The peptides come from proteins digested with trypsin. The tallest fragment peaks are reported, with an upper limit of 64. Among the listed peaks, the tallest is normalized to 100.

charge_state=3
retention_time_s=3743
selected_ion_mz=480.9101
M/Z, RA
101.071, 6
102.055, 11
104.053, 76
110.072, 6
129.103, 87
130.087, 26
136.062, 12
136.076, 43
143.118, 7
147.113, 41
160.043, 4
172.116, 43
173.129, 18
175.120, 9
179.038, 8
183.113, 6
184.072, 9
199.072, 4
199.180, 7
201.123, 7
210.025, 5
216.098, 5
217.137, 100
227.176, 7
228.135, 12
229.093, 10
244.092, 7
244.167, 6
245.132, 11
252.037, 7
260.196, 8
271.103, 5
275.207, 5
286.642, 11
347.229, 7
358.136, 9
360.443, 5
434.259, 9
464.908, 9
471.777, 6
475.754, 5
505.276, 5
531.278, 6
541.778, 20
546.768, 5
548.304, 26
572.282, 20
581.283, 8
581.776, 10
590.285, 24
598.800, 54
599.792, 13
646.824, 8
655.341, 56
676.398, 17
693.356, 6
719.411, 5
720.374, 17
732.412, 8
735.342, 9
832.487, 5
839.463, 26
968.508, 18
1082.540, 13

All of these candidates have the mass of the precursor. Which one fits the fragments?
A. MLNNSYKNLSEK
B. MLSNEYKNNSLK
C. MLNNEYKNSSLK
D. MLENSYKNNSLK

C (MLNNEYKNSSLK).

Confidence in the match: 99%
Identified fragments: imm E = 102.055 | imm M = 104.053 | y1-H2O = 129.103 | y1-NH3 = 130.087 | imm Y = 136.076 | y1 = 147.113 | SL-CO internal = 173.129 | SL-H2O internal = 183.113 | SL internal = 201.123 | NE-CO internal = 216.098 | a2 = 217.137 | LN internal = 228.135 | NN internal = 229.093 | NE internal = 244.092 | b2 = 245.132 | y2 = 260.196 | y3 = 347.229 | NNE internal = 358.136 | y4 = 434.259 | y8-H2O 2+ = 475.754 | y5-NH3 = 531.278 | y9 2+ = 541.778 | y5 = 548.304 | y10-NH3 2+ = 590.285 | y10 2+ = 598.800 | y11-NH3 2+ = 646.824 | y11 2+ = 655.341 | y6 = 676.398 | y7 = 839.463 | y8 = 968.508 | y9 = 1082.540